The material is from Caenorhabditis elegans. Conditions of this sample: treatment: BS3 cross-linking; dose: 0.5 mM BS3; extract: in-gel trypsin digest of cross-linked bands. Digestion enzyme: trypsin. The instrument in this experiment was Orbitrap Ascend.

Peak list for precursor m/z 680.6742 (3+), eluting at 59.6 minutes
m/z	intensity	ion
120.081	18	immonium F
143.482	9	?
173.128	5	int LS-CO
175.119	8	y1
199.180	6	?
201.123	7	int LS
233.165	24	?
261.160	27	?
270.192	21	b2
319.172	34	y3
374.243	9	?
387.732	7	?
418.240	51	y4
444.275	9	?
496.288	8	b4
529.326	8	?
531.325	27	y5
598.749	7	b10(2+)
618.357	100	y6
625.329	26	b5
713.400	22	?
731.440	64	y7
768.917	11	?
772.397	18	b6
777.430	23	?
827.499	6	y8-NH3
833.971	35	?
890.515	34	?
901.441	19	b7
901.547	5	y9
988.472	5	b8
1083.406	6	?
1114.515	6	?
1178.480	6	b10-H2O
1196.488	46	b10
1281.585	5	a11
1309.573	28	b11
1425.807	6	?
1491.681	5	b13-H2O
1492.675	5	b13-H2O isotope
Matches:
1. RIPEEFESC(+47.98)GLLSIVGSR (very likely, 90%)
PTMs: trioxidation on C9; Molecular formula: C86H142N24O31S; Precursor mass error: +0.7 ppm; Share of listed intensity explained: 68%; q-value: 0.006